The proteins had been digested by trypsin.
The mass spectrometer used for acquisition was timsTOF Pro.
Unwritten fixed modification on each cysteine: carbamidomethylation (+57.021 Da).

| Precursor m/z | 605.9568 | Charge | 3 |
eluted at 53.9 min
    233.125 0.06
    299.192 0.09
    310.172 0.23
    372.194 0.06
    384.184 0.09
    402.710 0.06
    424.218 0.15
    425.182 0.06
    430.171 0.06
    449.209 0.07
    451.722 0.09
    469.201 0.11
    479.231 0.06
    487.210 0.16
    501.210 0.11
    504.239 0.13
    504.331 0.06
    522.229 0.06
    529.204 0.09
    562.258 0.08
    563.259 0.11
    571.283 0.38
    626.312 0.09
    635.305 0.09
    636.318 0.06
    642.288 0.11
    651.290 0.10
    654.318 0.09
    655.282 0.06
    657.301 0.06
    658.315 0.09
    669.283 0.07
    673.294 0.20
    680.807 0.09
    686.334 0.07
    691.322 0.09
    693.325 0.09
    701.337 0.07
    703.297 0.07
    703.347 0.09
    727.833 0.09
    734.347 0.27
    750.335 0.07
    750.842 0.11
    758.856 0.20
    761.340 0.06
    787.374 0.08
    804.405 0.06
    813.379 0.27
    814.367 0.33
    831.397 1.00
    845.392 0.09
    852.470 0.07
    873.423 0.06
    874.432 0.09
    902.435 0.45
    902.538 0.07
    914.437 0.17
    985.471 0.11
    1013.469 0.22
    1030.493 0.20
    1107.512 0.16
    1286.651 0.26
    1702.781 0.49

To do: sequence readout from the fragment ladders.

Precursor (3+) at m/z 605.9568: neutral mass 1814.849 Da.

y fragments, read from the C-terminus, starting with one water and one proton (19.018):
y2 310.172: +291.154 = a gap that may be K + Y (this step gives no order)
y3 424.218: +114.046 = N
y4 571.283: +147.065 = F
y5 734.347: +163.064 = Y
y6 831.397: +97.050 = P
y7 902.435: +71.038 = A
y8 1030.493: +128.058 = Q
y10 1286.651: +256.158 = a gap that may be K + Q (this step gives no order)
y? 1702.781: +416.130 = an unassigned stretch
Between the last y ion and the whole peptide (MH+): 113.07 = L/I

b series, read from the N-terminus, beginning at a proton (1.007):
b? 658.315: +657.308 = an unassigned stretch
b? 914.437: +256.122 = perhaps Q + Q
b? 985.471: +71.034 = A

Across the two ladders, b 658.315 to the complement of y 1286.651: 128.10 = K
Across the two ladders, b 658.315 to the complement of y 1030.493: 128.06 = Q

Result: L<gap 416.130>KQQAPYFN<gap 291.154>, incomplete where a mass is shown. L stands for leucine or isoleucine, which have the same mass.

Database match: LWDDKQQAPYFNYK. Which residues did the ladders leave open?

416.130 Da is WDD, whose residues add up to 416.133.
291.154 Da is YK, whose residues add up to 291.158.
Peptide mass: 1814.863 Da (calculated).

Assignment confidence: 99%
Peak labels: y2+ (310.172) | y3+ (424.218) | internal YFN (425.182) | b7-NH3++ (449.209) | y7++ (451.722) | internal DDKQ (487.210) | internal PYFN (522.229) | y4+ (571.283) | y10-NH3++ (635.305) | b5+ (658.315) | y11++ (701.337) | y5+ (734.347) | y12-NH3++ (750.335) | y12-NH3++ 13C (750.842) | y12++ (758.856) | y6-NH3+ (814.367) | y6+ (831.397) | y7+ (902.435) | b7+ (914.437) | b8+ (985.471) | y8-NH3+ (1013.469) | y8+ (1030.493) | y10+ (1286.651) | y13+ (1702.781)